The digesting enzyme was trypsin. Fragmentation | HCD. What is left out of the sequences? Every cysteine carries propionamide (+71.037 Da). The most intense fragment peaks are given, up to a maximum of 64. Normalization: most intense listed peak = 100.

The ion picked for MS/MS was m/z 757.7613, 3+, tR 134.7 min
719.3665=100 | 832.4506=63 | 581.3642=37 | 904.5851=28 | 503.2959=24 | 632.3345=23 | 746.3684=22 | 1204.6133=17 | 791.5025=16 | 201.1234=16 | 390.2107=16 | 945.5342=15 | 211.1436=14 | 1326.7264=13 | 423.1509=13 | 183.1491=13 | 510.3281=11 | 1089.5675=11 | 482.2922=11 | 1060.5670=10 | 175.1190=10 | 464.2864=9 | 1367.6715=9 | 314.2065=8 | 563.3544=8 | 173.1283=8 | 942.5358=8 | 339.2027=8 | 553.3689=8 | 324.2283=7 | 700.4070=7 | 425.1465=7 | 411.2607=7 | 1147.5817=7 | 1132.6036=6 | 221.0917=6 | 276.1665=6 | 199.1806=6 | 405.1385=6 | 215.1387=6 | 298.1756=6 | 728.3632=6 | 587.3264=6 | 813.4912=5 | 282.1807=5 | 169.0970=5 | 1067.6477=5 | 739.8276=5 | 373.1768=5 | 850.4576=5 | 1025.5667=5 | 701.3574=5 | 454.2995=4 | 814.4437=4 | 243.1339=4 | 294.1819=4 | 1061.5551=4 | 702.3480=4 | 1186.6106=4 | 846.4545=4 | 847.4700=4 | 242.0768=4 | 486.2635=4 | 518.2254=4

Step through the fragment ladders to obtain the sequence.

The precursor ion (m/z 757.7613, charge 3+) has a neutral mass of 2270.262 Da.

Reading from the C-terminal end, the y series starts at water plus a proton (19.018):
y1 175.1190: +156.1012 = R
y2 276.1665: +101.0475 = T
y3 390.2107: +114.0442 = N
y4 503.2959: +113.0852 = L/I
y5 632.3345: +129.0386 = E
y6 719.3665: +87.0320 = S
y7 832.4506: +113.0841 = L/I
y8 945.5342: +113.0836 = L/I
y9 1060.5670: +115.0328 = D
y11 1204.6133: +144.0463 = tentatively G + S, order unknown
y12 1367.6715: +163.0582 = Y
From the end of the y ladder to the whole peptide (MH+): 903.60 = an unread stretch

We read the b series from the N-terminus, starting from a proton (1.007):
b2 169.0970: +168.0897 = tentatively A + P, order unknown
b3 282.1807: +113.0837 = L/I
b5 482.2922: +200.1115 = tentatively L/I + S, or T + V, order unknown
b6 581.3642: +99.0720 = V
b8 791.5025: +210.1383 = tentatively L/I + P, order unknown
b9 904.5851: +113.0826 = L/I
b10 1067.6477: +163.0626 = Y
b(n) 1326.7264: +259.0787 = an unread stretch

Combined: [168.0897]L[200.1115]V[210.1383]LY[144.0463]DLLSELNTR. These steps give only the mass of each gap. Any L could be I.

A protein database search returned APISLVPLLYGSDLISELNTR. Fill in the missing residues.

168.0897 Da is AP, whose residues add up to 168.090.
200.1115 Da is SL, whose residues add up to 200.116.
210.1383 Da is PL, whose residues add up to 210.137.
144.0463 Da is GS, whose residues add up to 144.053.
The peptide's calculated mass is 2270.252 Da.

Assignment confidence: firm
Fragment ions:
mz,ion
169.0970,b2
173.1283,int(IS-CO)
175.1190,y1
183.1491,int(PI-CO)
201.1234,int(IS)
211.1436,int(PI)
215.1387,int(EL-CO)
221.0917,int(YG)
243.1339,int(EL)
276.1665,y2
282.1807,b3
298.1756,int(PIS)
314.2065,int(ISL)
324.2283,int(PLL)
390.2107,y3
411.2607,int(PISL)
423.1509,int(YGSD)
454.2995,a5
464.2864,b5-H2O
482.2922,b5
486.2635,y4-NH3
503.2959,y4
510.3281,int(PISLV)
553.3689,a6
563.3544,b6-H2O
581.3642,b6
632.3345,y5
701.3574,y6-H2O
719.3665,y6
791.5025,b8
814.4437,y7-H2O
832.4506,y7
904.5851,b9
945.5342,y8
1060.5670,y9
1067.6477,b10
1186.6106,y11-H2O
1204.6133,y11
1326.7264,b13
1367.6715,y12